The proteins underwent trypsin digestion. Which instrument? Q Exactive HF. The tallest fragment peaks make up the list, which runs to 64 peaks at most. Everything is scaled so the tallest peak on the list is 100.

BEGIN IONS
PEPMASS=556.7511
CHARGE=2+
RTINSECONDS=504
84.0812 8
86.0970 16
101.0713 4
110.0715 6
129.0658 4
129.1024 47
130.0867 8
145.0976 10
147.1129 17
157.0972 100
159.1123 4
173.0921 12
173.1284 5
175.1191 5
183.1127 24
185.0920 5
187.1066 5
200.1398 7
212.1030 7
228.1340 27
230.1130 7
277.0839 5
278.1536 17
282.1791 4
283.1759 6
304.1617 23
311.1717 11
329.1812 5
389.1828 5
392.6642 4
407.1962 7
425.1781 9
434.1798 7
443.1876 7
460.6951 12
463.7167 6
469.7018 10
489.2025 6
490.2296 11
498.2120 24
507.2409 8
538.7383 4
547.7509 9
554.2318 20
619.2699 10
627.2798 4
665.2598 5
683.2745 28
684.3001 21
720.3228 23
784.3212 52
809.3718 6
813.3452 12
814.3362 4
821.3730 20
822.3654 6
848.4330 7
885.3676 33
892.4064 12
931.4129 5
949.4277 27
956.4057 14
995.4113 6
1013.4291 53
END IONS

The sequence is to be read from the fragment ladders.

At charge 2+, a precursor m/z of 556.7511 gives a neutral mass of 1111.488 Da.

Here is the y series, read from the C-terminus and starting from water plus a proton (19.018):
y1 147.1129: +128.0951 = K
y2 278.1536: +131.0407 = M
y3 407.1962: +129.0426 = E
y4 554.2318: +147.0356 = M(+15.99)
y5 683.2745: +129.0427 = E
y6 784.3212: +101.0467 = T
y7 885.3676: +101.0464 = T
y8 956.4057: +71.0381 = A
y9 1013.4291: +57.0234 = G
From the end of the y ladder to the whole peptide (MH+): 99.07 = V

b ions: N-terminus first, starting mass one proton (1.007):
b(n) 157.0972: +156.0899 = a gap that may be R, or G + V (this step gives no order)
b(n) 228.1340: +71.0368 = A
b(n) 329.1812: +101.0472 = T

The peptide VGATTEM(ox)EMK is the match, with a theoretical mass of 1111.489 Da.

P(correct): 0.99
Fragment assignments:
147.1129: y1
278.1536: y2
407.1962: y3
554.2318: y4
683.2745: y5
784.3212: y6
392.6642: y6^2
885.3676: y7
443.1876: y7^2
956.4057: y8
1013.4291: y9
157.0972: b2
228.1340: b3
329.1812: b4
130.0867: y1-NH3
389.1828: y3-H2O
490.2296: y4-CH4SO
665.2598: y5-H2O
720.3228: y6-CH4SO
821.3730: y7-CH4SO
434.1798: y7-H2O^2
892.4064: y8-CH4SO
469.7018: y8-H2O^2
949.4277: y9-CH4SO
995.4113: y9-H2O
498.2120: y9-H2O^2
311.1717: b4-H2O
129.1024: a2
200.1398: a3
547.7509: precursor-H2O^2
101.0713: GA-CO internal
129.0658: GA internal
145.0976: AT-CO internal
173.0921: AT internal
212.1030: GAT-H2O internal
230.1130: GAT internal
277.0839: EM(ox) internal
84.0812: imm K-NH3